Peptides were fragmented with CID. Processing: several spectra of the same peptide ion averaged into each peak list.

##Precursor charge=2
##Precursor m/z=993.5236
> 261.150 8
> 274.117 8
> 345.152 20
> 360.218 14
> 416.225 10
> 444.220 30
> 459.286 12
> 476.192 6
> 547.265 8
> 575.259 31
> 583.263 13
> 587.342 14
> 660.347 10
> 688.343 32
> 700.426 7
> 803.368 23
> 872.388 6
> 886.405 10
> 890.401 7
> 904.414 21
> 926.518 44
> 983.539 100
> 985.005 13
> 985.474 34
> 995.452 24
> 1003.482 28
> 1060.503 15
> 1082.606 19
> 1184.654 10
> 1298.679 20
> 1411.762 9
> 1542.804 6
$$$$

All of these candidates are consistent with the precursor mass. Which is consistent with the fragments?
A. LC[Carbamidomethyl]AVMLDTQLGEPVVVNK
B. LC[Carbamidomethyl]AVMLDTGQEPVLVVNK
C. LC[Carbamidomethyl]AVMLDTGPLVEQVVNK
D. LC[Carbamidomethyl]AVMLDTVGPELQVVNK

D.

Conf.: 0.99
Assigned peaks:
261.150 → y2
274.117 → b2
345.152 → b3
360.218 → y3
416.225 → a4
444.220 → b4
459.286 → y4
547.265 → a5
575.259 → b5
587.342 → y5
660.347 → a6
688.343 → b6
700.426 → y6
803.368 → b7
886.405 → b8-H2O
904.414 → b8
926.518 → y8
983.539 → y9
985.005 → prec-NH3++
985.474 → b9-H2O
1003.482 → b9
1060.503 → b10
1082.606 → y10
1298.679 → y12
1411.762 → y13
1542.804 → y14